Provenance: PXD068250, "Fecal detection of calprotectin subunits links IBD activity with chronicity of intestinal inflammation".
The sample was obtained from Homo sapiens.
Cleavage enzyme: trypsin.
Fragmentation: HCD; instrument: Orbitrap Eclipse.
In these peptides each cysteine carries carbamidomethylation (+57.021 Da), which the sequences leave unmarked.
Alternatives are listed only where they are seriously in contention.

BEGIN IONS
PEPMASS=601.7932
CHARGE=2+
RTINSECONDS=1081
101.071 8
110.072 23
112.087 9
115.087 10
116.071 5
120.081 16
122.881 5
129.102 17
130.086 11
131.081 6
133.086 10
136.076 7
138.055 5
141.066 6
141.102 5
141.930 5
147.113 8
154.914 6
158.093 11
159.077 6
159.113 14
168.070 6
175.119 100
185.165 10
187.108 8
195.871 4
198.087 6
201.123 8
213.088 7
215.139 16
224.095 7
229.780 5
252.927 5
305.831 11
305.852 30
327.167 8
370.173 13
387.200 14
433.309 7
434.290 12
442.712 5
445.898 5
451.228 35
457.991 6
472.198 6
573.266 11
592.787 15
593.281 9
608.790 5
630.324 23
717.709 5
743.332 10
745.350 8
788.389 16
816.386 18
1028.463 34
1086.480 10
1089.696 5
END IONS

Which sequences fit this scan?
VSN[Deamidated]RDSGVPDR
Match probability: 99%

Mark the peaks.
175.119 y1, 451.228 y8^2, 1028.463 b10, 630.324 y6, 816.386 b8, 788.389 a8, 592.787 p-H2O^2, 159.113 a2, 387.200 y3, 370.173 y3-NH3, 573.266 b5, 158.093 y1-NH3, 1086.480 y10-NH3, 593.281 p-NH3^2, 112.087 immonium R-NH3, 745.350 y7, 187.108 b2, 213.088 PD internal, 442.712 y8-NH3^2